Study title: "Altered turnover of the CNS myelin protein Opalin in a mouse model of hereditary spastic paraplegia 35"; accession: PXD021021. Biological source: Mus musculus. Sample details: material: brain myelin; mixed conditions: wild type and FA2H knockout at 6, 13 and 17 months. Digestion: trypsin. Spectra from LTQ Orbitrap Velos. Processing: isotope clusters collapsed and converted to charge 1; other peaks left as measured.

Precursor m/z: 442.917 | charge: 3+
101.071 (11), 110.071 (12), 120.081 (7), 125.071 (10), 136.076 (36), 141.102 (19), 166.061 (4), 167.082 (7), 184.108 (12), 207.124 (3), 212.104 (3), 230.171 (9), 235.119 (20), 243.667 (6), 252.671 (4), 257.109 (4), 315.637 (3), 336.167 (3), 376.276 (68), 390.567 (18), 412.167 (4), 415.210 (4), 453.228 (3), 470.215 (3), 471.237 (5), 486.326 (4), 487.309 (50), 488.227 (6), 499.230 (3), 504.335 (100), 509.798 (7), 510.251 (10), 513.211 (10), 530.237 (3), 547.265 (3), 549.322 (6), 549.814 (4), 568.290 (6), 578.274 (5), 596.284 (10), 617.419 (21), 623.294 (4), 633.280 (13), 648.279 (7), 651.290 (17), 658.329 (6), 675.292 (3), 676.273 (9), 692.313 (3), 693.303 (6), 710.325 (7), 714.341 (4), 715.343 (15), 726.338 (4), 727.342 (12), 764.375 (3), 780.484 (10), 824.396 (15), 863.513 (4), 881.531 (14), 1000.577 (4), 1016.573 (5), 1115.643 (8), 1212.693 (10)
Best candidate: NPPHTYIQK[TMT6plex]
Chance of being right: 99%
Formula: C58[13C]4H96N15[15N]O16
Calculated mass: 1325.7295 Da
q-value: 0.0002
Measured neutral mass: 1325.729 Da
Order not shown by the fragments: none
Peak assignments:
m/z 376.28: y1
m/z 504.34: y2
m/z 252.67: y2^2
m/z 617.42: y3
m/z 780.48: y4
m/z 881.53: y5
m/z 509.80: y6^2
m/z 1115.64: y7
m/z 1212.69: y8
m/z 212.10: b2
m/z 547.27: b5
m/z 710.33: b6
m/z 486.33: y2-H2O
m/z 487.31: y2-NH3
m/z 863.51: y5-H2O
m/z 1000.58: y6-H2O
m/z 549.32: y7-H2O^2
m/z 549.81: y7-NH3^2
m/z 530.24: b5-NH3
m/z 692.31: b6-H2O
m/z 693.30: b6-NH3
m/z 184.11: a2
m/z 207.12: int PH-CO
m/z 235.12: int PH
m/z 336.17: int PHT
m/z 499.23: int PHTY
m/z 596.28: int PPHTY
m/z 101.07: immonium Q
m/z 110.07: immonium H
m/z 136.08: immonium Y
m/z 230.17: whole tag